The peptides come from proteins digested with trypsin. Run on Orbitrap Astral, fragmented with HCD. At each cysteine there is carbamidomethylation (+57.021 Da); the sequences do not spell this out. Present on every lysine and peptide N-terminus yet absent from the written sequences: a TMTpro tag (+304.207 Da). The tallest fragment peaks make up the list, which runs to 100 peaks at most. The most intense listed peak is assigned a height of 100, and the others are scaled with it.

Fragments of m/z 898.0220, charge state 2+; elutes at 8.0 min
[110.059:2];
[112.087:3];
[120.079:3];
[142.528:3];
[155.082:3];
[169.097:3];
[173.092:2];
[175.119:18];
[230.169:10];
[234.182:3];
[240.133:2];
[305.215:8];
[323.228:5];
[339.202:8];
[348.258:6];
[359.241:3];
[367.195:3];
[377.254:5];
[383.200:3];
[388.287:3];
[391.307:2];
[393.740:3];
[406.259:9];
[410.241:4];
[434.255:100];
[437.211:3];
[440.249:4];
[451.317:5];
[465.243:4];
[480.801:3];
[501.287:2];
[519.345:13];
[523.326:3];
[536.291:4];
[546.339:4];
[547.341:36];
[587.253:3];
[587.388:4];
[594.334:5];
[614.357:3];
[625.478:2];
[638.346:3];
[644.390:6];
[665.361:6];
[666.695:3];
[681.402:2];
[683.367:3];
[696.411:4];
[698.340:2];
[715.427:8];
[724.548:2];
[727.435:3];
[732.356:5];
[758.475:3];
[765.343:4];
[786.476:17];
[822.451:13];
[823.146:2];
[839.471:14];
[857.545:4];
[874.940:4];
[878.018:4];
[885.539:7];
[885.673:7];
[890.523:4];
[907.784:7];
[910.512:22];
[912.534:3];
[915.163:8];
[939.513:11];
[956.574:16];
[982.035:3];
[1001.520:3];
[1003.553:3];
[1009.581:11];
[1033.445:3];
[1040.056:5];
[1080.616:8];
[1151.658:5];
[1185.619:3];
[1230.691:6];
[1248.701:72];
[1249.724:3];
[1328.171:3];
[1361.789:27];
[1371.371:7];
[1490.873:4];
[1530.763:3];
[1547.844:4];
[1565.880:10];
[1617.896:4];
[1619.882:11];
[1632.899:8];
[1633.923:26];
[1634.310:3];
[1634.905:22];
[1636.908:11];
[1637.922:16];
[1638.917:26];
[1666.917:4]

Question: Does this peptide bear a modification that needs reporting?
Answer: No, none to report.

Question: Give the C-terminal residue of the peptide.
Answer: Residue: arginine (R).

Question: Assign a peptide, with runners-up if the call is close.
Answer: ELPAAVAPAGPASLAR - 0.99

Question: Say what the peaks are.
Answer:
112.09	immonium R-NH3
155.08	int. GP
169.10	int. PA
175.12	y1
240.13	int. PAA
305.22	intact tag
339.20	int. PAAV
359.24	y3
406.26	a1
410.24	int. PAAVA
434.26	b1
440.25	int. PASLA
519.35	a2
547.34	b2
614.36	y6
644.39	b3
681.40	y15^2
715.43	b4
758.48	a5
786.48	b5
822.45	y9-NH3
839.47	y9
857.55	a6
885.54	b6
910.51	y10
956.57	b7
1009.58	y11
1080.62	y12
1151.66	y13
1230.69	y14-H2O
1248.70	y14
1361.79	y15

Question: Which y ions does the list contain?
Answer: y1, y3, y6, y9, y10, y11, y12, y13, y14 and y15.

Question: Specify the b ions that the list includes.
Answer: b1, b2, b3, b4, b5, b6 and b7.

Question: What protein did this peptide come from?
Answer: 6-phosphogluconolactonase (PGLS, O95336), residues 57 to 72.